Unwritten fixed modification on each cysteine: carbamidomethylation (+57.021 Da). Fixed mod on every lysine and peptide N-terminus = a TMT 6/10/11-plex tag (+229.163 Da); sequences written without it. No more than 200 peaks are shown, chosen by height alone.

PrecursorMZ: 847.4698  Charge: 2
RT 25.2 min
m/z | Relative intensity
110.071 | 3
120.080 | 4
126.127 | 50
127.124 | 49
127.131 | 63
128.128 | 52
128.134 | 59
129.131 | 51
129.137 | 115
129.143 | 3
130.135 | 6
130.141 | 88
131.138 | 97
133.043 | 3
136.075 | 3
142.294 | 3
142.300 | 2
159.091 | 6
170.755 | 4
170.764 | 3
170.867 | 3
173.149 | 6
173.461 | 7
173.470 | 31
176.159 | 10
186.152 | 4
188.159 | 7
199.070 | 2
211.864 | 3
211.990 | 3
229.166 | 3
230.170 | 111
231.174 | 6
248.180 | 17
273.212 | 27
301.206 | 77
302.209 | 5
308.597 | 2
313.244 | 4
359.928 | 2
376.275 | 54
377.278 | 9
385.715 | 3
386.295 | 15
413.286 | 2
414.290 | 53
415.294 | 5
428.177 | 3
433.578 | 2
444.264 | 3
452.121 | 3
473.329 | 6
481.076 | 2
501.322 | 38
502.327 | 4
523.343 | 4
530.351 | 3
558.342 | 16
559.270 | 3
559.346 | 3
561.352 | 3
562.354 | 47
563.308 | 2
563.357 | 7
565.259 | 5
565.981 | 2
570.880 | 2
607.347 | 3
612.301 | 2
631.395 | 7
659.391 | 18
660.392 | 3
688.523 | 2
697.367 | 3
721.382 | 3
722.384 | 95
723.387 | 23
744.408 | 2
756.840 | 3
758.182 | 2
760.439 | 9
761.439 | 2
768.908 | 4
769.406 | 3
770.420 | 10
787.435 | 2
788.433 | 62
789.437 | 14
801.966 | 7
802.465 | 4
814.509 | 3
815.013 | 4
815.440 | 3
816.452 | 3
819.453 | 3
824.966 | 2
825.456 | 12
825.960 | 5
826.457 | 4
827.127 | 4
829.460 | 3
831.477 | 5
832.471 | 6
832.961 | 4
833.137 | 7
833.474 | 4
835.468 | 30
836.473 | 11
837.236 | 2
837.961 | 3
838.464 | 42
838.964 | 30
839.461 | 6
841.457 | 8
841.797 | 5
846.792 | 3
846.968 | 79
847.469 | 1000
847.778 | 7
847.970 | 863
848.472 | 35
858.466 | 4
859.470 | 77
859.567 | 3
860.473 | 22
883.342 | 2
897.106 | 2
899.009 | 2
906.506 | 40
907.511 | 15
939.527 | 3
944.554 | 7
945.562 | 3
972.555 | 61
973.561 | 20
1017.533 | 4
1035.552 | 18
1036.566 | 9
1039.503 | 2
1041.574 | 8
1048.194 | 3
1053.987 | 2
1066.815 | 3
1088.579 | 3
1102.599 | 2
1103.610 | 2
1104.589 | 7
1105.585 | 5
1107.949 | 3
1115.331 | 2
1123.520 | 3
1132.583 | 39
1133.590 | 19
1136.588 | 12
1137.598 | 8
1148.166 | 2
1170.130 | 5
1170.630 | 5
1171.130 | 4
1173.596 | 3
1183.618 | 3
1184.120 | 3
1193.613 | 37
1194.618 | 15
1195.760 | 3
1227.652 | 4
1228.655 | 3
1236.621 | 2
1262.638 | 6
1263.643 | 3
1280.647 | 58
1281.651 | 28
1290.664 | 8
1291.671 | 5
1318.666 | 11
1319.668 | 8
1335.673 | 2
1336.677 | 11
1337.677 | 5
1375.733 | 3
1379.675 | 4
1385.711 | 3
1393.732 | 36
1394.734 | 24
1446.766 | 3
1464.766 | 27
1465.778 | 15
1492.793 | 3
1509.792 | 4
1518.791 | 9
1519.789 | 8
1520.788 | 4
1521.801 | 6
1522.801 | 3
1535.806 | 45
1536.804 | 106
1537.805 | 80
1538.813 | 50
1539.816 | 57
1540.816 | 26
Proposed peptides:
* ALSGTEAICWK (0.99)
Mods: only the fixed ones
Chemical formula: C70[13C]8H126N16[15N]2O21S
Theoretical neutral mass: 1692.9275 Da
Error: -1.4 ppm
Intensity explained: 81%
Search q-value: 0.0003
From protein: T-complex protein 1 subunit delta (CTHT_0054460, G0SBR0)
Observed mass: 1692.925 Da
Residues the ladder does not order: none
Interpreted peaks:
847.469: parent++
847.970: parent++ 13C
129.137: reporter
230.170: whole tag
131.138: reporter
722.384: y3
130.141: reporter
859.470: b7
301.206: b1
127.131: reporter
788.433: b6
972.555: b8
128.134: reporter
1280.647: y9
376.275: y1
414.290: b2
128.128: reporter
129.131: reporter
126.127: reporter
127.124: reporter
562.354: y2
838.464: parent-H2O++
906.506: y5
1132.583: b9
501.322: b3
1193.613: y8
1393.732: y10
848.472: parent++ 13C2
835.468: y4
838.964: parent-H2O++ 13C
1281.651: y9 13C
273.212: a1
1394.734: y10 13C
723.387: y3 13C
860.473: b7 13C
973.561: b8 13C
1133.590: b9 13C
659.391: b5
1035.552: y6
558.342: b4
386.295: a2
1194.618: y8 13C
907.511: y5 13C
789.437: b6 13C
1136.588: y7
836.473: y4 13C
1318.666: b10
770.420: b6-H2O
377.278: y1 13C
760.439: a6
841.457: b7-H2O
1137.598: y7 13C
1290.664: a10
1319.668: b10 13C
1104.589: a9
563.357: y2 13C
944.554: a8
631.395: a5
473.329: a3
159.091: W immonium
130.135: reporter
231.174: whole tag 13C
1262.638: y9-H2O
839.461: parent-H2O++ 13C2
831.477: a7
1291.671: a10 13C
415.294: b2 13C
1105.585: a9 13C
302.209: b1 13C
1017.533: y6-H2O
502.327: b3 13C
133.043: C(cam) immonium
129.143: reporter
1375.733: y10-H2O
559.346: b4 13C
530.351: a4
945.562: a8 13C
660.392: b5 13C
697.367: y10++
1263.643: y9-H2O 13C
761.439: a6 13C

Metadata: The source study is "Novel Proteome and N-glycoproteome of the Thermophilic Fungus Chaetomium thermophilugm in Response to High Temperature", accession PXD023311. The biological source of the sample is Thermochaetoides thermophila. Sample conditions: strain: CGMCC 3.17990; material: mycelium; medium: CCM medium; time: 3 days growth; temperature: 30, 50 and 55 °C mixed in one TMT set; fraction: 13. The proteins underwent trypsin digestion. For these measurements the instrument was Q Exactive Plus and fragmentation was done by HCD.